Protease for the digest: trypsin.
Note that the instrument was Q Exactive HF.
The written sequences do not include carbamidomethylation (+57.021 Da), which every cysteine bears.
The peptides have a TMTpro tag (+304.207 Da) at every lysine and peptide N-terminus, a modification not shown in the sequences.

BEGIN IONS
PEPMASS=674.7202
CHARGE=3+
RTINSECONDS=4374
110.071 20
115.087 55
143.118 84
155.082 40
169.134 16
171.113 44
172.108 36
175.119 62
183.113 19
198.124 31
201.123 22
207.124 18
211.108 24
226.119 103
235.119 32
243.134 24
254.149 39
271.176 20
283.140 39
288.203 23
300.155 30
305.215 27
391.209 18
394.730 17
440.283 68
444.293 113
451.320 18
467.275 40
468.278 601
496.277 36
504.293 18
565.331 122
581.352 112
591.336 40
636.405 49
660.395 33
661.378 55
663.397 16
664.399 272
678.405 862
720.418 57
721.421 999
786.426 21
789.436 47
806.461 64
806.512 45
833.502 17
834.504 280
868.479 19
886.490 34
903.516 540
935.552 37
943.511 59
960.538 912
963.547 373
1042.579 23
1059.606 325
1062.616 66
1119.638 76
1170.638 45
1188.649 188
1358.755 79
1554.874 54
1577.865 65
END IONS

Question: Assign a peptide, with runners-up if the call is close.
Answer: YPVGIEVGPQPHGVLR
Conf.: secure

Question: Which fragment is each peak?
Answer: {"175.119": "y1", "288.203": "y2", "444.293": "y4", "581.352": "y5", "678.405": "y6", "806.461": "y7", "903.516": "y8", "960.538": "y9", "1059.606": "y10", "1188.649": "y11", "1358.755": "y13", "1554.874": "y15", "468.278": "b1", "565.331": "b2", "664.399": "b3", "721.421": "b4", "834.504": "b5", "963.547": "b6", "1062.616": "b7", "1119.638": "b8", "271.176": "y2-NH3", "661.378": "y6-NH3", "789.436": "y7-NH3", "886.490": "y8-NH3", "943.511": "y9-NH3", "1042.579": "y10-NH3", "1170.638": "y11-H2O", "440.283": "a1", "636.405": "a3", "806.512": "a5", "935.552": "a6", "143.118": "GI-CO internal", "155.082": "GP internal", "171.113": "GI internal", "198.124": "PQ-CO internal", "207.124": "PH-CO internal", "226.119": "PQ internal", "235.119": "PH internal", "243.134": "IE internal", "254.149": "PVG internal", "283.140": "GPQ internal", "300.155": "GIE internal", "391.209": "PHGV internal", "496.277": "PVGIE internal", "504.293": "PHGVL internal", "110.071": "imm(H)", "305.215": "cleaved tag"}

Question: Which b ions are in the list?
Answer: b1, b2, b3, b4, b5, b6, b7 and b8.

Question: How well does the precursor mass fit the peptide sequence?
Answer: The error is +0.2 ppm, given a calculated m/z of 674.7200.